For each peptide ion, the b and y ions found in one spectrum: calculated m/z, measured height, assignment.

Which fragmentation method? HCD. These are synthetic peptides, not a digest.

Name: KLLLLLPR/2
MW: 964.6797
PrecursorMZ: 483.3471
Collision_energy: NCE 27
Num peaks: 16
175.1190 2 y1
242.1863 16 b2
272.1717 9 y2
306.2156 1 y5 2+
355.2704 13 b3
362.7576 1 y6 2+
385.2558 18 y3
419.2997 1 y7 2+
468.3544 11 b4
498.3398 41 y4
581.4385 7 b5
611.4239 48 y5
694.5226 4 b6
724.5080 100 y6
791.5753 1 b7
837.5920 51 y7

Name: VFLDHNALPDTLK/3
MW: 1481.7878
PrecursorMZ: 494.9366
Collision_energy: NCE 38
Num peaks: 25
147.1128 53 y1
247.1441 19 b2
260.1969 26 y2
287.1658 6 y5 2+
306.6606 1 b5 2+
360.2282 1 b3
361.2445 48 y3
363.6821 3 b6 2+
475.2551 1 b4
476.2715 12 y4
504.7773 22 y9 2+
562.2908 7 y10 2+
573.3243 100 y5
612.3064 4 b11 2+
612.3140 4 b5
618.8328 6 y11 2+
686.4083 13 y6
692.3670 4 y12 2+
726.3569 7 b6
757.4454 14 y7
797.3940 9 b7
871.4883 17 y8
910.4781 1 b8
1008.5472 2 y9
1123.5742 3 y10

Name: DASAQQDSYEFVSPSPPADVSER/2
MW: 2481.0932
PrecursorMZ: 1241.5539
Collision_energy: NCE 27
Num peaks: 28
175.1190 5 y1
274.1034 3 b3
304.1616 2 y2
345.1405 3 b4
391.1936 10 y3
473.1991 6 b5
490.2620 8 y4
601.2576 7 b6
605.2889 5 y5
716.2845 5 b7
773.3788 4 y7
803.3166 4 b8
870.4316 43 y8
957.4636 6 y9
966.3799 6 b9
1054.5164 79 y10
1095.4225 11 b10
1141.5483 100 y11
1240.6168 20 y12
1242.4910 10 b11
1341.5593 12 b12
1387.6852 18 y13
1428.5914 6 b13
1516.7278 11 y14
1612.6761 3 b15
1679.7911 5 y15
1766.8231 6 y16
1881.8501 4 y17

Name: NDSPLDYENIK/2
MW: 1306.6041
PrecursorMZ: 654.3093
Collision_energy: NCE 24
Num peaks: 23
147.1128 6 y1
230.0771 75 b2
260.1969 2 y2
317.1092 31 b3
374.2398 4 y3
414.1619 2 b4
447.7320 1 y7 2+
496.2584 52 y8 2+
503.2824 7 y4
527.2460 2 b5
539.7744 36 y9 2+
597.2878 1 y10 2+
642.2729 2 b6
666.3457 14 y5
781.3727 19 y6
805.3363 1 b7
894.4567 9 y7
934.3788 1 b8
991.5095 100 y8
1048.4218 1 b9
1078.5415 29 y9
1161.5059 1 b10
1193.5685 2 y10

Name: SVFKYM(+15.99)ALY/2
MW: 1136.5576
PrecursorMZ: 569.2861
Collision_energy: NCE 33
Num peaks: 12
182.0812 82 y1
187.1077 60 b2
295.1652 15 y2
334.1761 7 b3
386.6885 11 b6 2+
422.2071 7 b7 2+
625.3344 9 b5
772.3698 28 b6
804.3961 11 y6
843.4069 100 b7
951.4645 43 y7
956.4910 13 b8

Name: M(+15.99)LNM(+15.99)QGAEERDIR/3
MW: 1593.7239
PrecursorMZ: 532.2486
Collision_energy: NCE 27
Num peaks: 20
175.1190 3 y1
261.1267 15 b2
280.1692 1 y4 2+
288.2030 62 y2
344.6905 8 y5 2+
375.1697 5 b3
403.2299 1 y3
409.2118 4 y6 2+
444.7303 2 y7 2+
473.2411 21 y8 2+
522.2051 2 b4
537.2703 15 y9 2+
610.7880 20 y10 2+
650.2637 1 b5
654.2714 17 b11 2+
667.8095 100 y11 2+
688.3737 1 y5
724.3516 16 y12 2+
778.3222 1 b7
907.3648 1 b8

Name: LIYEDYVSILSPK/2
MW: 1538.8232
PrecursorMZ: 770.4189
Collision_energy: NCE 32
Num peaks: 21
147.1128 10 y1
227.1754 71 b2
244.1656 39 y2
331.1976 52 y3
390.2387 9 b3
444.2816 18 y4
519.2813 2 b4
557.3657 10 y5
634.3083 4 b5
644.3978 47 y6
657.3348 3 y11 2+
743.4662 29 y7
797.3716 2 b6
896.4400 1 b7
906.5295 29 y8
983.4720 5 b8
1021.5565 64 y9
1150.5990 49 y10
1296.6722 4 b11
1313.6624 100 y11
1426.7465 3 y12